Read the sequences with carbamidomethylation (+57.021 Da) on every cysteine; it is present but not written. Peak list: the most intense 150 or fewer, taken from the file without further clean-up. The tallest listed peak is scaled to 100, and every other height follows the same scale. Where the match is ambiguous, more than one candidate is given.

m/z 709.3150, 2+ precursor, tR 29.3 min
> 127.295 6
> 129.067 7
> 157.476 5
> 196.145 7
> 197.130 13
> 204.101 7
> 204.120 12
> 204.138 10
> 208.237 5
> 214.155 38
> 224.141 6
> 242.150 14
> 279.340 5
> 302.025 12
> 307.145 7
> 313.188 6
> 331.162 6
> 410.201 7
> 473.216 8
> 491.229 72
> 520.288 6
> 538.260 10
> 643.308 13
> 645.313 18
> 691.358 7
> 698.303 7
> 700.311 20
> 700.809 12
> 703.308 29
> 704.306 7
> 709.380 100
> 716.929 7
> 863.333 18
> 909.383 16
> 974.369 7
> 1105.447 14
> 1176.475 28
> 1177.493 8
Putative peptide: QIANQCPDPSCK
Estimated confidence: 99%
Other possibilities: none
Mods: only the fixed ones | Molecular formula: C56H92N18O21S2 | Monoisotopic mass: 1416.6126 Da | Matched intensity: 56% | Bond coverage: 6 of 11 | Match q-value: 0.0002 | From protein: Catenin alpha-3 (CTNNA3, Q9UI47) | Position in protein: 751-762 | Organism: Homo sapiens | Precursor neutral mass: 1416.615 Da
Fragment matches: 214.155 [a2], 224.141 [b2-H2O], 242.150 [b2], 307.145 [y2], 313.188 [b3], 410.201 [b4-NH3], 473.216 [y4-H2O], 491.229 [y4], 538.260 [b5-NH3], 698.303 [b6-NH3], 700.311 [precursor-H2O^2], 700.809 [precursor-H2O^2 M+1], 703.308 [y6], 704.306 [y6 M+1], 863.333 [y7], 909.383 [b8-H2O], 974.369 [y8-NH3], 1105.447 [y9], 1176.475 [y10]

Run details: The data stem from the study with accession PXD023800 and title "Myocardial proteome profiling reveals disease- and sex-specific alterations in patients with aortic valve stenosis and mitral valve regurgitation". The origin of the sample is Homo sapiens. The sample: run type: pooled QC; method: Q Exactive HF-X, label-free data-dependent acquisition, unfractionated. The proteins were cleaved with trypsin. Fragmented using HCD.